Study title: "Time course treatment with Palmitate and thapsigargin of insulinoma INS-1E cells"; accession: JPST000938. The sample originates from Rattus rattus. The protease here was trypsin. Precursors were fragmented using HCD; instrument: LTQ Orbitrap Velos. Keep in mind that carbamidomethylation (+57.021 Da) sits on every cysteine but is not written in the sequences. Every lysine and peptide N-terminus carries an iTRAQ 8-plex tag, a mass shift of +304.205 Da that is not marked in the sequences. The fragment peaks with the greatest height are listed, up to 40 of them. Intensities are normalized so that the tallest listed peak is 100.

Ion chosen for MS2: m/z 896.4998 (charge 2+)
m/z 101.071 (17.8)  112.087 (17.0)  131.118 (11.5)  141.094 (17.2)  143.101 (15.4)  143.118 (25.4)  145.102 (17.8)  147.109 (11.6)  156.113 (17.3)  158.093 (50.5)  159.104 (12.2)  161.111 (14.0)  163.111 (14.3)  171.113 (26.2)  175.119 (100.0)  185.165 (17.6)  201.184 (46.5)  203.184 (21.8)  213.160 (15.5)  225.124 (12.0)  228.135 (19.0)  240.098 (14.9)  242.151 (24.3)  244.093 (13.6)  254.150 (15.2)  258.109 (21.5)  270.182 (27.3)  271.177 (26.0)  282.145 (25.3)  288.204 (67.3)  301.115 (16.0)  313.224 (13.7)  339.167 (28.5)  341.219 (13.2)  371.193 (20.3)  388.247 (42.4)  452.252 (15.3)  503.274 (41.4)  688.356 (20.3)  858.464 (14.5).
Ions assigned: 175.119 -> y1, 288.204 -> y2, 452.252 -> b1, 158.093 -> y1-NH3, 271.177 -> y2-NH3, 503.274 -> b2-CH4SO, 688.356 -> b4-CH4SO, 858.464 -> b6-CH4SO, 228.135 -> internal GIG, 270.182 -> internal GLV, 301.115 -> internal DQG, 341.219 -> internal VLQ, 371.193 -> internal LQE, 101.071 -> Imm-Q, 112.087 -> Imm-R-NH3
Candidate peptides:
1) M[Oxidation]DQGIGLVLQELR, probability 0.90
Mods: oxidation on M1
Molecular formula: C70[13C]7H134N21[15N]O24S
Monoisotopic mass: 1790.9867 Da
Bonds covered: 3 of 12
Measured neutral mass: 1790.985 Da